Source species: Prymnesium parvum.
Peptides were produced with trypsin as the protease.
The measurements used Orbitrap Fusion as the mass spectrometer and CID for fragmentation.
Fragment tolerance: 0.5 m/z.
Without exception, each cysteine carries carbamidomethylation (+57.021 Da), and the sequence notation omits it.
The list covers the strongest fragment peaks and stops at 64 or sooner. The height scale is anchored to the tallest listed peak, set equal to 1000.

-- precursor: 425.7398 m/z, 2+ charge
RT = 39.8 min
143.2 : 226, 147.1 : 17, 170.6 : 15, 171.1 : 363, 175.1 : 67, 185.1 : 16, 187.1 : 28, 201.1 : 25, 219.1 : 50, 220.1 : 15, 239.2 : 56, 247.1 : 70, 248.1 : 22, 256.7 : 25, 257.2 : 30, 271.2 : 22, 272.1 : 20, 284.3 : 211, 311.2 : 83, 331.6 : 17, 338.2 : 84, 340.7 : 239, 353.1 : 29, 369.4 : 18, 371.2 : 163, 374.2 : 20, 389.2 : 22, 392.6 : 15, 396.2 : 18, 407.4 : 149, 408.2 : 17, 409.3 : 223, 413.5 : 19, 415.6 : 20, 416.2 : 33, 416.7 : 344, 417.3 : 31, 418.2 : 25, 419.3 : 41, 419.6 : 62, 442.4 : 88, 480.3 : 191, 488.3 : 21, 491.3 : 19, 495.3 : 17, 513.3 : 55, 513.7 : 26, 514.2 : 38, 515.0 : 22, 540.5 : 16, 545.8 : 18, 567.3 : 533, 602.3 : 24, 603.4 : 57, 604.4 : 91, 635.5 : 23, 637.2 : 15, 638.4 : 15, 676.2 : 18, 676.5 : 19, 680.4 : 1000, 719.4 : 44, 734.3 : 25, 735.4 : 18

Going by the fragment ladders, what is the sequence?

The precursor at m/z 425.7398 with charge 2+ has a neutral mass of 849.465 Da.

y series (read from the C-terminus; start 19.018, water plus a proton):
y1 175.1: +156.1 = R
y2 338.2: +163.1 = Y
y3 409.3: +71.1 = A
y4 480.3: +71.0 = A
y5 567.3: +87.0 = S
y6 680.4: +113.1 = L/I
From the last y ion up to MH+: 170.1 = a gap consistent with A + V, or G + L/I

From a start of one proton (1.007), the b ions read from the N-terminal end:
b2 171.1: +170.1 = a gap consistent with A + V, or G + L/I
b3 284.3: +113.2 = L/I
b4 371.2: +86.9 = S
b5 442.4: +71.2 = A
b6 513.3: +70.9 = A
From the final b ion to the whole peptide (MH+ minus water): 319.2 = a gap consistent with R + Y

These singly charged ions give only part of the sequence: <gap 170.1>LSAAYR. I and L are not distinguished.

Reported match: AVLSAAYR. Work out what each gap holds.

170.1 Da is AV, whose residues add up to 170.106.
Total: 849.471 Da calculated, 849.465 Da from the precursor.

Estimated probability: 0.99
Peak identities: a2 143.2, b2 171.1, y1 175.1, b3 284.3, y2 338.2, y6^2 340.7, b4 371.2, y3 409.3, precursor-18^2 416.7, b5 442.4, y4 480.3, b6 513.3, y5 567.3, y6 680.4